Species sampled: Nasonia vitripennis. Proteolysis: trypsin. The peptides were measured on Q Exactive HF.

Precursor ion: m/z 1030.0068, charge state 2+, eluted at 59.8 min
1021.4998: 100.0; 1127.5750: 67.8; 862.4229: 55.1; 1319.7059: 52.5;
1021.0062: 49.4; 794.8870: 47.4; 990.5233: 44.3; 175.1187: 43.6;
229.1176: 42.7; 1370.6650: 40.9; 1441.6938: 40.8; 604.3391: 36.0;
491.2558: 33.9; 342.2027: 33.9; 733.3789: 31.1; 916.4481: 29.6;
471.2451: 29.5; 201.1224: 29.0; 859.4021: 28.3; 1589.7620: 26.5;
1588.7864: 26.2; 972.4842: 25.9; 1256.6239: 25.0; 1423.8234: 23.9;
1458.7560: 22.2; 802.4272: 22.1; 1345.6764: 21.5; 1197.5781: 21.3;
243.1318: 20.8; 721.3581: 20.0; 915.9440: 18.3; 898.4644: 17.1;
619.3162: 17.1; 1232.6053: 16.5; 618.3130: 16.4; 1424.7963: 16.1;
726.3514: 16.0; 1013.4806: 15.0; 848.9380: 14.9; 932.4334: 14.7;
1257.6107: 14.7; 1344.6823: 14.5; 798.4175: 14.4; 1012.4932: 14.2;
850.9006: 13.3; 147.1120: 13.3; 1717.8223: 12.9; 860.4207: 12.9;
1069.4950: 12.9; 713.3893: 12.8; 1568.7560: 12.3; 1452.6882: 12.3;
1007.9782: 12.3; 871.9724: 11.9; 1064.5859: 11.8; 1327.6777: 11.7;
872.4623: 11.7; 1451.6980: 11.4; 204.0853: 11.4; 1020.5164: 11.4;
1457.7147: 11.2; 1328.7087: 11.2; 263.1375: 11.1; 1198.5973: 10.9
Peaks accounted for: 175.12 -> y1; 201.12 -> a2; 229.12 -> b2; 243.13 -> internal-LE; 342.20 -> b3; 471.25 -> b4; 491.26 -> y5; 604.34 -> y6; 618.31 -> b5; 721.36 -> y13++; 733.38 -> y7; 794.89 -> y14++; 850.90 -> y15-NH3++; 859.40 -> y15++; 862.42 -> y8; 915.94 -> y16++; 916.45 -> y16++ 13C; 932.43 -> b8; 972.48 -> y17++; 990.52 -> y9; 1021.01 -> precursor-H2O++; 1021.50 -> precursor-NH3++; 1069.50 -> b9; 1127.58 -> y10; 1197.58 -> b10; 1256.62 -> y11; 1370.67 -> y12; 1441.69 -> y13; 1568.76 -> b13; 1588.79 -> y14; 1717.82 -> y15
Best candidate: DLLEFANEHKEELGSATR
Conf.: firm, 99%
Formula: C88H139N25O32
Calculated monoisotopic mass: 2058.0018 Da
Intensity explained: 66%
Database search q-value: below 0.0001
Order taken from the database: G14-T17